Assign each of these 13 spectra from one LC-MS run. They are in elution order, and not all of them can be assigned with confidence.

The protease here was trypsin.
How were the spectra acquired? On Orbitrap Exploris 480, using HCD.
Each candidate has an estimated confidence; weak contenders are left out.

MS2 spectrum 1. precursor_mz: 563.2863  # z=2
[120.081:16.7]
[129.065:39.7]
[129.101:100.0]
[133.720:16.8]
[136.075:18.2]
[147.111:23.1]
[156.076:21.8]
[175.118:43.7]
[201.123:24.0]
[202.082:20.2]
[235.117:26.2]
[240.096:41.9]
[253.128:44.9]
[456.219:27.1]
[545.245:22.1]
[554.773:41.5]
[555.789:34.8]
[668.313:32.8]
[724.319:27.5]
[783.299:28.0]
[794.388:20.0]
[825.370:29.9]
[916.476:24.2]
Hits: unknown
Measured neutral mass: 1124.558 Da

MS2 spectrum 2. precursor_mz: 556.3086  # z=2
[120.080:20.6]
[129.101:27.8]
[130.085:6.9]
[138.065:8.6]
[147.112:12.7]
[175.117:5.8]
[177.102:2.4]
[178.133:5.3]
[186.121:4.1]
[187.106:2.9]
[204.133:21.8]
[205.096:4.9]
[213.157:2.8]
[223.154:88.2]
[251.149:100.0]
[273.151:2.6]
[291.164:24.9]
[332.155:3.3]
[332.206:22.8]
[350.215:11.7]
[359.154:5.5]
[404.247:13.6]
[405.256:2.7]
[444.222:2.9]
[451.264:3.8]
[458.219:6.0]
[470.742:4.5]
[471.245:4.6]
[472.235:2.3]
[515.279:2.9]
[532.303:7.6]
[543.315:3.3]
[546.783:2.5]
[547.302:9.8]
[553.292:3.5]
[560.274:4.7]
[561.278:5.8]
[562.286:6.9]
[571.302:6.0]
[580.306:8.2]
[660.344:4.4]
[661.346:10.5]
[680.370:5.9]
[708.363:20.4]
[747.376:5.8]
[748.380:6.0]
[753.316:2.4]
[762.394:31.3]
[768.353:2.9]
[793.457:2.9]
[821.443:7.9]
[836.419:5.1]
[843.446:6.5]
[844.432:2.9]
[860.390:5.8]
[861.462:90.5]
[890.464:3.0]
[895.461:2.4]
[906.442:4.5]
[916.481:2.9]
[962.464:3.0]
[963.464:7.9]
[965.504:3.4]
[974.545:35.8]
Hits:
1. HLLESKQEK (prob. 55%)
2. HLLSEKQEK (prob. 25%)
Measured neutral mass: 1110.603 Da
Interpreted peaks under the best match: 251.149 (b2); 861.462 (y7); 223.154 (a2); 974.545 (y8); 129.101 (y1-H2O); 147.112 (y1); 547.302 (precursor-H2O²⁺); 580.306 (b5); 532.303 (y4); 130.085 (y1-NH3); 843.446 (y7-H2O); 748.380 (y6); 965.504 (b8); 515.279 (y4-NH3); 844.432 (y7-NH3)

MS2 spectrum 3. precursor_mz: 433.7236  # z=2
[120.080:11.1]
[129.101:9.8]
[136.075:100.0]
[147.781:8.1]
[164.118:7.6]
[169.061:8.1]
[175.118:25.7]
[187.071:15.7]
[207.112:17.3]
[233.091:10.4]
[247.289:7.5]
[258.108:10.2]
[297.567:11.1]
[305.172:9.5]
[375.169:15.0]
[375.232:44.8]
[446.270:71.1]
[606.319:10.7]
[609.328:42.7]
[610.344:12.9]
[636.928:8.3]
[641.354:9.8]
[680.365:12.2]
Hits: no confident match
Measured neutral mass: 865.433 Da

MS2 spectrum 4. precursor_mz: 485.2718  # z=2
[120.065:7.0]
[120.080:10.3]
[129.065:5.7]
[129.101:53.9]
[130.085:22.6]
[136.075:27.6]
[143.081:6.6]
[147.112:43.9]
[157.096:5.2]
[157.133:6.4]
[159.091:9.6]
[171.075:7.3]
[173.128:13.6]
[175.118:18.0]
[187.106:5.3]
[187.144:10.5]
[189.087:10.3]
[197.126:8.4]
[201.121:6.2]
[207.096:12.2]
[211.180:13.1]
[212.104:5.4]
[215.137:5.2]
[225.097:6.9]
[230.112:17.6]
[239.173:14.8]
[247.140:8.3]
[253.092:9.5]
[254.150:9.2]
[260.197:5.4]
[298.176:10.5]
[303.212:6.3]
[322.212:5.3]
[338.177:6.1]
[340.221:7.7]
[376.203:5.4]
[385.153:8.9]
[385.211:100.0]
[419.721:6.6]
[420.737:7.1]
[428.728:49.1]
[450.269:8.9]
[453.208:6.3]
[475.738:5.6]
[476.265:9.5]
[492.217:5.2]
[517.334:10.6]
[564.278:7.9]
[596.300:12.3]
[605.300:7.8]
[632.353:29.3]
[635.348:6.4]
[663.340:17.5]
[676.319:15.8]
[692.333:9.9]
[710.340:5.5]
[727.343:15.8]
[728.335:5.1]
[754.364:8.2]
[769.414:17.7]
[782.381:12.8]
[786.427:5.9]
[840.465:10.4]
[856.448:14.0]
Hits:
1. LSHDLGSLK (prob. 90%)
Chemical formula: C42H72N12O14; Calculated mass: 968.5291 Da; Precursor mass error: -0.0 ppm; Bonds covered: 6 of 8; Measured neutral mass: 968.529 Da
Interpreted peaks: 385.211 (y7²⁺); 129.101 (y1-H2O); 428.728 (y8²⁺); 147.112 (y1); 632.353 (y6); 130.085 (y1-NH3); 769.414 (y7); 856.448 (y8); 173.128 (a2); 517.334 (y5); 692.333 (b7-H2O); 476.265 (precursor-H2O²⁺); 253.092 (internal HD); 605.300 (b6-H2O); 225.097 (internal SH); 419.721 (y8-H2O²⁺); 453.208 (b4); 201.121 (b2); 338.177 (b3); 710.340 (b7); 260.197 (y2); 376.203 (y7-H2O²⁺)

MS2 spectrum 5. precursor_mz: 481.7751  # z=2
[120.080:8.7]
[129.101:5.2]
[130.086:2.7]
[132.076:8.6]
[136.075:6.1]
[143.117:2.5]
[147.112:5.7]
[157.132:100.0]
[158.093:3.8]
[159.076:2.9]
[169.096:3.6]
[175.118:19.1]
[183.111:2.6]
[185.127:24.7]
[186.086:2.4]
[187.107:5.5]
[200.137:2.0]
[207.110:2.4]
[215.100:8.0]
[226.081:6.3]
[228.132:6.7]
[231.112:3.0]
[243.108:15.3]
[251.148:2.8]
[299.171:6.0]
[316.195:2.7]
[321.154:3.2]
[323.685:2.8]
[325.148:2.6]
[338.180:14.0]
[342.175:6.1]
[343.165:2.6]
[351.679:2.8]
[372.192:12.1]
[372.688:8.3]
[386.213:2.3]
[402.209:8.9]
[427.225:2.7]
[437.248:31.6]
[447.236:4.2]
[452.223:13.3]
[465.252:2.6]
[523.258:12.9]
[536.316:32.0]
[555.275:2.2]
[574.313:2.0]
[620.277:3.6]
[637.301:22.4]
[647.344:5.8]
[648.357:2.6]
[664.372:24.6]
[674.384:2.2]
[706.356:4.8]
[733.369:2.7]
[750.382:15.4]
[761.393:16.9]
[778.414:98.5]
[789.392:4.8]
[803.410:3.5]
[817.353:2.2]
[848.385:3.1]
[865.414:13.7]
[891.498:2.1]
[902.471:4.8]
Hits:
1. AINQVVYR (prob. 99%)
Chemical formula: C43H71N13O12; Calculated mass: 961.5345 Da; Precursor mass error: +1.2 ppm; Bonds covered: 7 of 7; Measured neutral mass: 961.536 Da
Interpreted peaks: 157.132 (a2); 778.414 (y6); 536.316 (y4); 437.248 (y3); 185.127 (b2); 664.372 (y5); 175.118 (y1); 761.393 (y6-NH3); 243.108 (internal NQ); 338.180 (y2); 228.132 (internal IN); 136.075 (immonium Y); 342.175 (internal NQV); 299.171 (b3); 647.344 (y5-NH3); 158.093 (y1-NH3); 321.154 (y2-NH3); 427.225 (b4); 891.498 (y7); 200.137 (internal IN-CO)

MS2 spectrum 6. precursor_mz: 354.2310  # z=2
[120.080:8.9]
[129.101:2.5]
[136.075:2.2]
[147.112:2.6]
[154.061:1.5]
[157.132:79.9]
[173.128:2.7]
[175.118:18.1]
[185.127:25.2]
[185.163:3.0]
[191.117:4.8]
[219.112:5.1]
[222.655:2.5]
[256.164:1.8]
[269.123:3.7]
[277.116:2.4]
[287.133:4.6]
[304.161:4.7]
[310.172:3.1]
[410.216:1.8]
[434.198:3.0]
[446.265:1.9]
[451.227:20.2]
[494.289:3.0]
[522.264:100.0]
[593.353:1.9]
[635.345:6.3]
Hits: not identified
Measured neutral mass: 706.447 Da

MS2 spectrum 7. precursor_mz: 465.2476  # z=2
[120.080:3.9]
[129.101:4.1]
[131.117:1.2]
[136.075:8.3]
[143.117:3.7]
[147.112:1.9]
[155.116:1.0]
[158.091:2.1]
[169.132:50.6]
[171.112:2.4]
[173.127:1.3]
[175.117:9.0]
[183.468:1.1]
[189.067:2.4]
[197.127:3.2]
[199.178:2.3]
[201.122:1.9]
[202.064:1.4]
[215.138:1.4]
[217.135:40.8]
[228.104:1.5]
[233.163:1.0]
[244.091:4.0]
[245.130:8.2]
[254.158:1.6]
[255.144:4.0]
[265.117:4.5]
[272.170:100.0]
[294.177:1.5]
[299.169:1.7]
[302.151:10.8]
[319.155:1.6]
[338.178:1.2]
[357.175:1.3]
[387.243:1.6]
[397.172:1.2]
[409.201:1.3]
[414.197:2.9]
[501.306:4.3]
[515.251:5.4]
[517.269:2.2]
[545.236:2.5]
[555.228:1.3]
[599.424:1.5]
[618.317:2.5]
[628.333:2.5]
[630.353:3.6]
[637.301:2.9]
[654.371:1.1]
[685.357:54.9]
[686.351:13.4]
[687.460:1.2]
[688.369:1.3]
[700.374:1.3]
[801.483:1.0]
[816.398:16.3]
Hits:
1. LMGLQDPR (prob. 90%)
Chemical formula: C39H68N12O12S; Calculated mass: 928.4800 Da; Precursor mass error: +0.7 ppm; Bonds covered: 6 of 7; Measured neutral mass: 928.481 Da
Interpreted peaks: 272.170 (y2); 685.357 (y6); 217.135 (a2); 816.398 (y7); 302.151 (b3); 175.117 (y1); 245.130 (b2); 515.251 (y4); 244.091 (internal QD); 255.144 (y2-NH3); 143.117 (internal GL-CO); 414.197 (internal GLQD); 628.333 (y5); 189.067 (internal MG); 171.112 (internal GL); 158.091 (y1-NH3); 299.169 (internal GLQ); 254.158 (y2-H2O); 357.175 (internal LQD)

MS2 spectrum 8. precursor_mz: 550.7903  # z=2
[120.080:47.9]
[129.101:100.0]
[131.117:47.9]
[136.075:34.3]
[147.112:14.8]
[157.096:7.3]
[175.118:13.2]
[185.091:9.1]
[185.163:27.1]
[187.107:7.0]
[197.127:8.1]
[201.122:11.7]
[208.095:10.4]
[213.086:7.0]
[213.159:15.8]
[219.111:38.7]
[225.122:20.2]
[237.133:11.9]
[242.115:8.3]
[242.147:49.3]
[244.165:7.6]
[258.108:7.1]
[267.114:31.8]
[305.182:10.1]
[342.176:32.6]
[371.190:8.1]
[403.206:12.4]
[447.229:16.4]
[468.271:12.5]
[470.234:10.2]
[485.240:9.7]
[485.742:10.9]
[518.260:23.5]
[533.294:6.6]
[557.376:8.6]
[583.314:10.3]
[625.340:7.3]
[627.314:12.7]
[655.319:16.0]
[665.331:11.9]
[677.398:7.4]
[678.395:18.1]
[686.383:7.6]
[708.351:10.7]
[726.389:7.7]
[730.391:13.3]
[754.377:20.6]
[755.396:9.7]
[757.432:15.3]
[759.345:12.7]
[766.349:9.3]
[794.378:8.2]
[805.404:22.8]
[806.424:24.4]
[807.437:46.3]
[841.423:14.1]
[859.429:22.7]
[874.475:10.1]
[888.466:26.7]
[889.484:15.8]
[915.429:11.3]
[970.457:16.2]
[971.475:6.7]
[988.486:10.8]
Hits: unassigned
Measured neutral mass: 1099.566 Da

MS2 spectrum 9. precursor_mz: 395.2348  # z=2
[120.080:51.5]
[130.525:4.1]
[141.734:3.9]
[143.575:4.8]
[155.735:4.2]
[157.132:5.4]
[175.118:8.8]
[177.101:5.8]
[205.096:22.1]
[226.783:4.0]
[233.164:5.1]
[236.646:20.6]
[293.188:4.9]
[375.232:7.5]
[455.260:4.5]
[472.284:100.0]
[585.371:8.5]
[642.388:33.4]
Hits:
1. FGLPTVR (prob. 95%)
Chemical formula: C37H60N10O9; Calculated mass: 788.4545 Da; Precursor mass error: +0.7 ppm; Bonds covered: 5 of 6; Measured neutral mass: 788.455 Da
Interpreted peaks: 472.284 (y4); 120.080 (immonium F); 642.388 (y6); 205.096 (b2); 236.646 (y4²⁺); 175.118 (y1); 585.371 (y5); 375.232 (y3); 177.101 (a2); 293.188 (y5²⁺); 455.260 (y4-NH3)

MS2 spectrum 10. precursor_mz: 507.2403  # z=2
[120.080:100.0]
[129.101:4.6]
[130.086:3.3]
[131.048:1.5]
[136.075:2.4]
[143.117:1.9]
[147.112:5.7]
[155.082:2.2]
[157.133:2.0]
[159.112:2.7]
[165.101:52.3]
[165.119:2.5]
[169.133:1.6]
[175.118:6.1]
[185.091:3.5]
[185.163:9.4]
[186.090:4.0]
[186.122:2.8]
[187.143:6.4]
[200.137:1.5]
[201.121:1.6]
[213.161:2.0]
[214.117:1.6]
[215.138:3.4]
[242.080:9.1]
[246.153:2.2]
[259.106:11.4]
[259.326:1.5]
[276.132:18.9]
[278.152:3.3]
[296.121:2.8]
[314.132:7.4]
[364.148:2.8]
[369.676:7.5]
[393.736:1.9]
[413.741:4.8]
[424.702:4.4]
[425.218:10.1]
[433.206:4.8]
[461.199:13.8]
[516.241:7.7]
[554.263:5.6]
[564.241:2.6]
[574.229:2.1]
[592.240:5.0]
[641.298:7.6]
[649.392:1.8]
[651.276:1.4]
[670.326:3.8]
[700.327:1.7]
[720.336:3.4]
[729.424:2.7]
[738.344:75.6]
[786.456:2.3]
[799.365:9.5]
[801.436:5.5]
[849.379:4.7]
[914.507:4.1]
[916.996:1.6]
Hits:
1. FQPSEFMK (prob. 95%)
Chemical formula: C47H68N10O13S; Calculated mass: 1012.4688 Da; Precursor mass error: -2.7 ppm; Bonds covered: 6 of 7; Measured neutral mass: 1012.466 Da
Interpreted peaks: 120.080 (immonium F); 738.344 (y6); 276.132 (b2); 461.199 (internal PSEF); 259.106 (b2-NH3); 425.218 (y3); 641.298 (y5); 369.676 (y6²⁺); 314.132 (internal PSE); 147.112 (y1); 554.263 (y4); 592.240 (internal PSEFM); 849.379 (y7-NH3); 129.101 (y1-H2O); 424.702 (y7-H2O²⁺); 185.091 (internal PS); 720.336 (y6-H2O); 278.152 (y2); 130.086 (y1-NH3); 296.121 (internal PSE-H2O); 364.148 (internal SEF)

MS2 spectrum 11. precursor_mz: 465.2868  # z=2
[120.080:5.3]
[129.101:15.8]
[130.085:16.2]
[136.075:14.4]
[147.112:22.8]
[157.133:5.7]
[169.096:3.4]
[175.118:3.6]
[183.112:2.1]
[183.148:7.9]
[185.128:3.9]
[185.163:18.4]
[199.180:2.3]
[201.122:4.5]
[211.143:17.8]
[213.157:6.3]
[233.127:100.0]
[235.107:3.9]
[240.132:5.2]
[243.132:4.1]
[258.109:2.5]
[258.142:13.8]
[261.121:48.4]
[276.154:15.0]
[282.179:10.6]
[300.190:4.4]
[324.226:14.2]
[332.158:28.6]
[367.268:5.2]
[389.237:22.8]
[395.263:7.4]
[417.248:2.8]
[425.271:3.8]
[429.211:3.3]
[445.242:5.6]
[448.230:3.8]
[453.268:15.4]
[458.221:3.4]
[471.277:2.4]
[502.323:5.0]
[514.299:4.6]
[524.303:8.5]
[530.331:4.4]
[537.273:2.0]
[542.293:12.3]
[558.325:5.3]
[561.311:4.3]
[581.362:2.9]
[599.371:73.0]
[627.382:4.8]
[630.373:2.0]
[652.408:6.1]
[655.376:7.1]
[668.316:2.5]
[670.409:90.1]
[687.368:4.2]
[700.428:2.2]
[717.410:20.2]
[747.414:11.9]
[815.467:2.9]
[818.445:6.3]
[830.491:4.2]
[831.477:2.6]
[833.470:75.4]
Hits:
1. VLSLQELK (prob. 55%)
2. VLSLQLEK (prob. 15%)
Measured neutral mass: 928.559 Da
Interpreted peaks under the best match: 389.237 (y3); 147.112 (y1); 717.410 (y6); 185.163 (a2); 130.085 (y1-NH3); 129.101 (y1-H2O); 282.179 (b3-H2O); 524.303 (b5-NH3); 395.263 (b4-H2O); 213.157 (b2); 300.190 (b3); 830.491 (y7); 630.373 (y5)

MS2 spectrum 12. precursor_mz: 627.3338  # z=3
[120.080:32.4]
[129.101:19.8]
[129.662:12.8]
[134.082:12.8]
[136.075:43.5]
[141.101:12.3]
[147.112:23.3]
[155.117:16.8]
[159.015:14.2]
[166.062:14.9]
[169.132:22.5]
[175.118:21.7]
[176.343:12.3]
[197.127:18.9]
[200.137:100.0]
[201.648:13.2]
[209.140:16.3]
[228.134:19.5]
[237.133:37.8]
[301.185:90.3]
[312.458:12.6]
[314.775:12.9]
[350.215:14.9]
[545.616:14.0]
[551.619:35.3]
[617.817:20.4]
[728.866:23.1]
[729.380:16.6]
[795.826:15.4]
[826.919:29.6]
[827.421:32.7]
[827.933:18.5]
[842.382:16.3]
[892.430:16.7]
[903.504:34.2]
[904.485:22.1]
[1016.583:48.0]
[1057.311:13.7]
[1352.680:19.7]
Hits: no confident match
Measured neutral mass: 1878.980 Da

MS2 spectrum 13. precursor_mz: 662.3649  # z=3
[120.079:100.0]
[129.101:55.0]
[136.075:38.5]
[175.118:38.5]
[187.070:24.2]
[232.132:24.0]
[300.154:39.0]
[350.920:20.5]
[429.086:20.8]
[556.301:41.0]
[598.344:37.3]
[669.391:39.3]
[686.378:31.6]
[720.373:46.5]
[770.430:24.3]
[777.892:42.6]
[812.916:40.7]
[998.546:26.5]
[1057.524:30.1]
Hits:
1. GELVSKPYIDITLHLMR (prob. 95%)
Chemical formula: C90H149N23O25S; Calculated mass: 1984.0816 Da; Precursor mass error: -4.4 ppm; Bonds covered: 8 of 16; Measured neutral mass: 1984.073 Da
Interpreted peaks: 556.301 (y4); 669.391 (y5); 300.154 (b3); 136.075 (immonium Y); 175.118 (y1); 686.378 (y11²⁺); 998.546 (y8); 770.430 (y6); 187.070 (b2)